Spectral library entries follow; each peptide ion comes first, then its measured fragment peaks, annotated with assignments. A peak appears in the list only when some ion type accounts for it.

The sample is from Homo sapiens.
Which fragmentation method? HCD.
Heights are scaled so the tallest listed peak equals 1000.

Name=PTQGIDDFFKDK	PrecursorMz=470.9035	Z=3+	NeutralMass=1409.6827
# Ion m/z, Relative intensity, assignment
120.081, 1000, imm F
129.103, 582, y1-18
130.087, 164, y1-17
147.113, 206, y1
171.113, 435, a2
181.097, 107, b2-18
186.088, 57, QG internal
199.108, 199, b2
212.103, 69, TQ-18 internal
230.114, 188, TQ internal
231.062, 58, DD internal
235.108, 140, DF-28 internal
244.130, 107, y2-18
245.114, 48, y2-17
262.140, 457, y2
263.102, 37, DF internal
276.171, 224, FK internal
287.135, 90, TQG internal
299.172, 60, a3
309.156, 138, b3-18
327.168, 95, b3
342.690, 48, y5^2+
366.179, 37, b4-18
367.164, 51, b4-17
372.224, 149, y3-18
378.130, 111, DDF internal
384.188, 252, b4
390.236, 233, y3
391.198, 90, y6-18^2+
469.276, 53, a5
497.272, 48, b5
519.292, 57, y4-18
537.304, 383, y4
538.267, 53, DFFK internal
612.294, 46, b6
684.372, 239, y5
727.326, 92, b7
799.398, 136, y6
914.422, 137, y7
1084.536, 118, y9
Conf.: very strong, 99%